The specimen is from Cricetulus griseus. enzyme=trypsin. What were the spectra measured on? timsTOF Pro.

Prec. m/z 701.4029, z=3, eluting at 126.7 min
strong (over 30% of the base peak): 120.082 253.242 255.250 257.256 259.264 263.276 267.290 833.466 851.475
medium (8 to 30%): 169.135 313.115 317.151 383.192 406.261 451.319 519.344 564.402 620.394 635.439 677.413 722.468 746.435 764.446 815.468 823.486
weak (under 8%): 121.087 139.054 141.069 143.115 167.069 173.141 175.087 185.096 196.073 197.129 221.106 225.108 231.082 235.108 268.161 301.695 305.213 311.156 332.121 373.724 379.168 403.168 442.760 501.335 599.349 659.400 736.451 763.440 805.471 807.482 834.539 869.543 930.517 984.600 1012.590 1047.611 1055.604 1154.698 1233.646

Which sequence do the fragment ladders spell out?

The neutral mass is 2101.187 Da for the 3+ precursor at m/z 701.4029.

From the C-terminus, the y series, with water plus one proton (19.018) as its origin:
y1 451.319: +432.301 = K(+304.21)
y2 564.402: +113.083 = L/I
y3 635.439: +71.037 = A
y4 722.468: +87.029 = S
y5 869.543: +147.075 = F
y? 1055.604: +186.061 = maybe W, or A + D, or E + G; order not shown
Intact peptide (MH+) less the final y ion: 1046.59 = an unread stretch

b-ion ladder, read starting at the N-terminus, from a single proton (1.007):
b1 406.261: +405.254 = T with the terminal +304.21
b2 519.344: +113.083 = L/I
b3 620.394: +101.050 = T
b4 677.413: +57.019 = G
b5 764.446: +87.033 = S
b6 851.475: +87.029 = S

Joining the ladders at b 851.475 and y 1055.604: 196.12 = maybe P + V; order not shown

The steps fix (+304.21)-TLTGSS<gap 196.12><gap 186.061>FSALK(+304.21), where a mass stands for residues that they leave open. Any L could be I.

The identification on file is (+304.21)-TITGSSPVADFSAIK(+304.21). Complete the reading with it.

- PV: calculated 196.121, observed 196.12
- AD: calculated 186.064, observed 186.061
Total: 2101.192 Da calculated, 2101.187 Da from the precursor.

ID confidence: very strong
Assignments:
451.319  y(1)
564.402  y(2)
635.439  y(3)
722.468  y(4)
869.543  y(5)
1055.604  y(7)
406.261  b(1)
519.344  b(2)
620.394  b(3)
677.413  b(4)
764.446  b(5)
851.475  b(6)
501.335  b(2)-H2O
659.400  b(4)-H2O
746.435  b(5)-H2O
833.466  b(6)-H2O
930.517  b(7)-H2O
736.451  a(5)
823.486  a(6)
383.192  int PVAD
120.082  imm(F)
305.213  intact tag
121.087  imm(F) iso1